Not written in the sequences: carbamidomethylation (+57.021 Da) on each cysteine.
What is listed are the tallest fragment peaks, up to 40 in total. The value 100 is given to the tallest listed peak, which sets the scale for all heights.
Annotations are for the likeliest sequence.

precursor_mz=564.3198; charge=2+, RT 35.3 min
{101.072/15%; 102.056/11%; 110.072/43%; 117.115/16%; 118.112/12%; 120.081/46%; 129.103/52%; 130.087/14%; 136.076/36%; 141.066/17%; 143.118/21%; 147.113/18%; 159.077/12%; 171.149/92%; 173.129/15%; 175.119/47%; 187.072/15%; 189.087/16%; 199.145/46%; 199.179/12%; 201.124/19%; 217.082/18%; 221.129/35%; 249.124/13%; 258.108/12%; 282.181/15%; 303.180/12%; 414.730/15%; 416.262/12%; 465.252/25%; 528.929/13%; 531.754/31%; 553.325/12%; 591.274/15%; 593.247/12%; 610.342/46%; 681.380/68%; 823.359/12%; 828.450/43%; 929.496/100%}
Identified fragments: 101.072 imm(Q), 110.072 imm(H), 120.081 imm(F), 171.149 a2, 173.129 int. VT-CO, 175.119 y1, 199.145 b2, 201.124 int. VT, 221.129 int. TF-CO, 249.124 int. TF, 282.181 b3-H2O, 303.180 y2, 414.730 y7 2+, 416.262 y3, 465.252 y8 2+, 553.325 y4, 610.342 y5, 681.380 y6, 828.450 y7, 929.496 y8
Plausible peptides:
* VVTFAGHLQR: secure
Modified residues: none; Calculated mass: 1126.6247 Da; Mass error: +0.3 ppm; Intensity explained: 66%; Backbone bonds with an ion: 8 of 9; Protein: Exocyst complex component 3-like protein 4 (EXOC3L4, Q17RC7); Protein positions: 551-560; Species: Homo sapiens; Order not fixed by the main ion series: none

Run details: This one is from Homo sapiens. Recorded for this sample: material: liver tissue; method: LC-MS/MS, Q Exactive HF. The protease here was trypsin. Note that fragmentation was by HCD.